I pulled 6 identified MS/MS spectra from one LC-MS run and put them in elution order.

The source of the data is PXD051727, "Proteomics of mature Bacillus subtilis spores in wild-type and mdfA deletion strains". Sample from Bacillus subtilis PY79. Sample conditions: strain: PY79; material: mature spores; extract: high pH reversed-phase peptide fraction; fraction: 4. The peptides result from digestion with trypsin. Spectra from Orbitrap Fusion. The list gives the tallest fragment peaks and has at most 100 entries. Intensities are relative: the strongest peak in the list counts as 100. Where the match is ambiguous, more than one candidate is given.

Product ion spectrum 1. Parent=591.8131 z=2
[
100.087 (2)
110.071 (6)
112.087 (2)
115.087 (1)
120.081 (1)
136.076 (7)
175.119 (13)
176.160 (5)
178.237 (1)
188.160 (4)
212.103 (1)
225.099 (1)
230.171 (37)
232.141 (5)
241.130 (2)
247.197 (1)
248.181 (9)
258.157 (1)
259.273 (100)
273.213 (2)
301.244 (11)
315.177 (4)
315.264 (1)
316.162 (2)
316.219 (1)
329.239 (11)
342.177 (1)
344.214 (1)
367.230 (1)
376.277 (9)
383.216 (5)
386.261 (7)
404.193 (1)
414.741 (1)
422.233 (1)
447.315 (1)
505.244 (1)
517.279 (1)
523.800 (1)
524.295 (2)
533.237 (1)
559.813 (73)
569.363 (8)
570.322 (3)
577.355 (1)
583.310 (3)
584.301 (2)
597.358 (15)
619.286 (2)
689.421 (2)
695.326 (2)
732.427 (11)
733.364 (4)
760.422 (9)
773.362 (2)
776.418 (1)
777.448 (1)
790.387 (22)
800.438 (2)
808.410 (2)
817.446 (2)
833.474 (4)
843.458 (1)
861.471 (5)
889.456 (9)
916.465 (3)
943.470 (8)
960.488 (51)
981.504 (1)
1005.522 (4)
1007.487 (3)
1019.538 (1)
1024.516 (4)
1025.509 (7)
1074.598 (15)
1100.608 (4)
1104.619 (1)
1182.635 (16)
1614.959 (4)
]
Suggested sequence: (tmt)-VGPNYTM(ox)R
Match probability: 90%
Other candidates: nothing close
Fragment assignments: 112.087 imm R-NH3, 136.076 imm Y, 175.119 y1, 230.171 cleaved tag, 258.157 y2-CH4SO, 301.244 a1, 329.239 b1, 386.261 b2, 559.813 parent-CH4SO++, 569.363 a4, 597.358 b4, 732.427 a5, 733.364 y6-CH4SO, 760.422 b5, 790.387 y7-CH4SO, 833.474 a6, 843.458 b6-H2O, 861.471 b6

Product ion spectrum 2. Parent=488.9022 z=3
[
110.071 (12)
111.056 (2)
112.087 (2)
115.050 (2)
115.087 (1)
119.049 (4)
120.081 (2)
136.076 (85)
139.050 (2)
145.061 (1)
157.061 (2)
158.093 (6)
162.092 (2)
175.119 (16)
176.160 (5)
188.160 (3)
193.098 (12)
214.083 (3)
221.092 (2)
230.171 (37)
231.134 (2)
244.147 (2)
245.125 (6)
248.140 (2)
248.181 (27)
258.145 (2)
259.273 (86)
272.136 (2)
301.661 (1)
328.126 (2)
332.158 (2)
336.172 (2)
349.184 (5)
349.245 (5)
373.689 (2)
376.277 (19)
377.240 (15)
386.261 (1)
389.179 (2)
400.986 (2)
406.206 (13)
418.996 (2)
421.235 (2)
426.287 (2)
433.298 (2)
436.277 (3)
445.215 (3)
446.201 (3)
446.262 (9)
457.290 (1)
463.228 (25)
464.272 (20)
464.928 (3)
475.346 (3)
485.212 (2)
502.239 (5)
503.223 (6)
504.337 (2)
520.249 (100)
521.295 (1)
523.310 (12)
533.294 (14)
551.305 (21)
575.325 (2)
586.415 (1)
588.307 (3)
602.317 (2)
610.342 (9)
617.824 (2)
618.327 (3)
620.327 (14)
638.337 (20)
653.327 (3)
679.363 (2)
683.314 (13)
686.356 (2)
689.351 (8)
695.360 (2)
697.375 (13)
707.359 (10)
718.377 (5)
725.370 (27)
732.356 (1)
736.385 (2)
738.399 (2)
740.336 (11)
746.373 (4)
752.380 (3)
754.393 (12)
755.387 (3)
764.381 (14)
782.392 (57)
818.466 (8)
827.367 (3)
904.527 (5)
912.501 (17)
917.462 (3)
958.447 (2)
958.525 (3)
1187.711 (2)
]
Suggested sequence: (tmt)-FSSSSGYGGGSSR
Match probability: 99%
Other candidates: nothing close
Fragment assignments: 112.087 imm R-NH3, 115.050 internal GG, 120.081 imm F, 136.076 imm Y, 145.061 internal SG, 158.093 y1-NH3, 175.119 y1, 193.098 internal GY-CO, 221.092 internal GY, 230.171 cleaved tag, 245.125 y2-NH3, 332.158 y3-NH3, 349.184 y3, 349.245 a1, 377.240 b1, 389.179 y4-NH3, 406.206 y4, 436.277 a2, 445.215 y5-H2O, 446.201 y5-NH3, 446.262 b2-H2O, 463.228 y5, 464.272 b2, 502.239 y6-H2O, 503.223 y6-NH3, 520.249 y6, 523.310 a3, 533.294 b3-H2O, 551.305 b3, 610.342 a4, 620.327 b4-H2O, 638.337 b4, 683.314 y7, 697.375 a5, 707.359 b5-H2O, 725.370 b5, 740.336 y8, 754.393 a6, 764.381 b6-H2O, 782.392 b6, 827.367 y9

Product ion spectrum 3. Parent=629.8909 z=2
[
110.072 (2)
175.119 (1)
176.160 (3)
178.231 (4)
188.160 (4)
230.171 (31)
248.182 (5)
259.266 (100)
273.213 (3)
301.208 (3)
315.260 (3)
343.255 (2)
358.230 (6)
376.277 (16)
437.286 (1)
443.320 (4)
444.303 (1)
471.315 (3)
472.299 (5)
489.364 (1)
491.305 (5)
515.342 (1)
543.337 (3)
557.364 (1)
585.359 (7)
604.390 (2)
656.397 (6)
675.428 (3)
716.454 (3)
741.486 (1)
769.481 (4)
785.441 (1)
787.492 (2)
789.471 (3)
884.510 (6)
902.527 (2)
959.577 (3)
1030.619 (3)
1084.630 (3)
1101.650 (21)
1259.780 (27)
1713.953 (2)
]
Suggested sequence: (tmt)-LEAPGSVK(tmt)
Match probability: 90%
Other candidates: nothing close
Fragment assignments: 230.171 cleaved tag, 315.260 a1, 343.255 b1, 376.277 y1, 444.303 a2, 472.299 b2, 515.342 a3, 543.337 b3, 716.454 y5, 769.481 y6-H2O, 787.492 y6

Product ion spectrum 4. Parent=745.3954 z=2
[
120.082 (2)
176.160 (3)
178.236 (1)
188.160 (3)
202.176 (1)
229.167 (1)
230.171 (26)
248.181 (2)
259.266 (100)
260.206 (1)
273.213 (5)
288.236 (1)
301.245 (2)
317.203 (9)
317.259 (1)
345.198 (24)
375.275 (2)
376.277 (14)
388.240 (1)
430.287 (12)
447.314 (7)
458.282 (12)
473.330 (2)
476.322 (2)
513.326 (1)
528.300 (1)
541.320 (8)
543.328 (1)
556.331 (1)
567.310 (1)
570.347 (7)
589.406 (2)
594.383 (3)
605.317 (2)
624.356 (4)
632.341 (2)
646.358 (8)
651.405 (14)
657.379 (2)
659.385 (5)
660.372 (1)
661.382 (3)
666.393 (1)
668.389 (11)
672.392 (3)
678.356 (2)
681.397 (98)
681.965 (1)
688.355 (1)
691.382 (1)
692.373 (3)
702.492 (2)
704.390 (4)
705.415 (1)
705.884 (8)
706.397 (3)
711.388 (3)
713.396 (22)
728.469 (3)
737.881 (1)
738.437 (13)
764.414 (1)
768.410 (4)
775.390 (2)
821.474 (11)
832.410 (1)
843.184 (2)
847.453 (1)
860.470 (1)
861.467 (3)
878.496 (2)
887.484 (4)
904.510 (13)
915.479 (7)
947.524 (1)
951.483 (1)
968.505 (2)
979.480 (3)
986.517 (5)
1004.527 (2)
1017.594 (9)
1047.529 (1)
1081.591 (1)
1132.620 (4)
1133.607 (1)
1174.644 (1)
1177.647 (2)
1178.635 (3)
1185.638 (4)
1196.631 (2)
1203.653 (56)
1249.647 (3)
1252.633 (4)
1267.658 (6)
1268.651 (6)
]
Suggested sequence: (tmt)-DLM(ox)M(ox)SGFAK(tmt)
Match probability: 99%
Other candidates: nothing close
Fragment assignments: 120.082 imm F, 230.171 cleaved tag, 317.203 a1, 345.198 b1, 376.277 y1, 430.287 a2, 447.314 y2, 458.282 b2, 541.320 b3-CH4SO, 594.383 y3, 605.317 b3, 651.405 y4, 688.355 b4-CH4SO, 713.396 parent-CH4SO++, 738.437 y5, 775.390 b5-CH4SO, 821.474 y6-CH4SO, 832.410 b6-CH4SO, 968.505 y7-CH4SO, 979.480 b7-CH4SO, 1081.591 y8-CH4SO

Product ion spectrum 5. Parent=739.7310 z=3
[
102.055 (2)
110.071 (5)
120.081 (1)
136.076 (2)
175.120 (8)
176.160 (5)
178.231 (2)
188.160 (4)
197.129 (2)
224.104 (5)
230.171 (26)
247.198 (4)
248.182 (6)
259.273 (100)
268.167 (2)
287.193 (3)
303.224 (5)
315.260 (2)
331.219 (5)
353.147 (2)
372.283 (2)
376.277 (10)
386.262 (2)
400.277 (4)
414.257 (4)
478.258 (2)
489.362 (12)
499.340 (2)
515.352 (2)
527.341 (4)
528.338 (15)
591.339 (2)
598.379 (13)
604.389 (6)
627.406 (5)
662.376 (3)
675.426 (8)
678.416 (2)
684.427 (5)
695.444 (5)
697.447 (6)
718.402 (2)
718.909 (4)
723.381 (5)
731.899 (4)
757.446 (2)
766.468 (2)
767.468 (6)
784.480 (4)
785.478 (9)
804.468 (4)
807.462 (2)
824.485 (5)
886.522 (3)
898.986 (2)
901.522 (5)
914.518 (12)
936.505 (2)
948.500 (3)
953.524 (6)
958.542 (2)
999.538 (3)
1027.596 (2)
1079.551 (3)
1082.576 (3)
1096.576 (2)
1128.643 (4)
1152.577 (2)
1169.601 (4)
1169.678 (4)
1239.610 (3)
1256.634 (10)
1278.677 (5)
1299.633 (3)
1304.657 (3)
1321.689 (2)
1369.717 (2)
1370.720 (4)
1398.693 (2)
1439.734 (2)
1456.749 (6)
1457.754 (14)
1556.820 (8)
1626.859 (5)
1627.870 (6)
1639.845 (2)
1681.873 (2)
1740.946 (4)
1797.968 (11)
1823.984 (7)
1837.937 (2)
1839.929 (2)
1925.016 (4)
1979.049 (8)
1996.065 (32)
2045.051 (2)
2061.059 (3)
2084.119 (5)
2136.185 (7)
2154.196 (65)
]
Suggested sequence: (tmt)-TM(ox)LAVSLSSEEEYK(tmt)R
Match probability: 90%
Other candidates: nothing close
Fragment assignments: 102.055 imm E, 136.076 imm Y, 175.120 y1, 230.171 cleaved tag, 303.224 a1, 331.219 b1, 414.257 b2-CH4SO, 478.258 b2, 515.352 y2-NH3, 527.341 b3-CH4SO, 591.339 b3, 598.379 b4-CH4SO, 662.376 b4, 678.416 y3-NH3, 695.444 y3, 697.447 b5-CH4SO, 718.402 parent-CH4SO+++, 784.480 b6-CH4SO, 807.462 y4-NH3, 824.485 y4, 936.505 y5-NH3, 953.524 y5, 1082.576 y6, 1152.577 y7-NH3, 1169.601 y7, 1239.610 y8-NH3, 1256.634 y8, 1369.717 y9, 1439.734 y10-NH3, 1456.749 y10, 1626.859 y12, 1627.870 y12 13C

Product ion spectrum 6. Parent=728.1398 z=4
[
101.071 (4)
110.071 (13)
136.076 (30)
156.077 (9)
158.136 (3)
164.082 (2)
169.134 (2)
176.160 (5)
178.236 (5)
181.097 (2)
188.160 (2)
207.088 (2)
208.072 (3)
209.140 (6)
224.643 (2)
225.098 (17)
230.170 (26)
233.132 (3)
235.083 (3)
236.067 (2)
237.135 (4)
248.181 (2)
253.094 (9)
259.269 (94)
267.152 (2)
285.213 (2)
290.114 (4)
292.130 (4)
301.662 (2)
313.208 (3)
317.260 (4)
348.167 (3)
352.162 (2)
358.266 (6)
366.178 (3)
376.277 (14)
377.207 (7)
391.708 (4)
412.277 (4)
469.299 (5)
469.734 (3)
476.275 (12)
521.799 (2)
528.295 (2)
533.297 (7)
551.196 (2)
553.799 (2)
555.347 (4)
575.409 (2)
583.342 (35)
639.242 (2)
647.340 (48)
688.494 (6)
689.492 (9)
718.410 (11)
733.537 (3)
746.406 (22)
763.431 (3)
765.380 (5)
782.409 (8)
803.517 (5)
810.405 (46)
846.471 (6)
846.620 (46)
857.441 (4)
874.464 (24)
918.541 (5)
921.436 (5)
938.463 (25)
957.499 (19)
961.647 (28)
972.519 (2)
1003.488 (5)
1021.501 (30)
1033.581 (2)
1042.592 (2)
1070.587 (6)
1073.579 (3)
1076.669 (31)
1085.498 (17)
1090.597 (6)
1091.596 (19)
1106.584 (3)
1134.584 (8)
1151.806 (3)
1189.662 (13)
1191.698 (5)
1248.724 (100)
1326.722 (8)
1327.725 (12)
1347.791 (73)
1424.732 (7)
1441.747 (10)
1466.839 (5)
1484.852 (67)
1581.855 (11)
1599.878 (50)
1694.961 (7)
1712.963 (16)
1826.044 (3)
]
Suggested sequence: (tmt)-M(ox)VGNYQM(ox)LLNHVGDDDLK(tmt)K(tmt)
Match probability: 99%
Other candidates: nothing close
Fragment assignments: 101.071 imm Q, 110.071 imm H, 136.076 imm Y, 209.140 internal HV-CO, 230.170 cleaved tag, 237.135 internal HV, 292.130 internal YQ, 358.266 y1-H2O, 376.277 y1, 377.207 b1, 412.277 b2-CH4SO, 469.299 b3-CH4SO, 476.275 b2, 533.297 b3, 583.342 b4-CH4SO, 647.340 b4, 733.537 y2, 746.406 b5-CH4SO, 782.409 a5, 810.405 b5, 846.620 y3, 874.464 b6-CH4SO, 921.436 b6-NH3, 938.463 b6, 961.647 y4, 1021.501 b7-CH4SO, 1076.669 y5, 1085.498 b7, 1134.584 b8-CH4SO, 1191.698 y6, 1248.724 y7, 1347.791 y8, 1466.839 y9-H2O, 1484.852 y9, 1581.855 y10-NH3, 1694.961 y11-NH3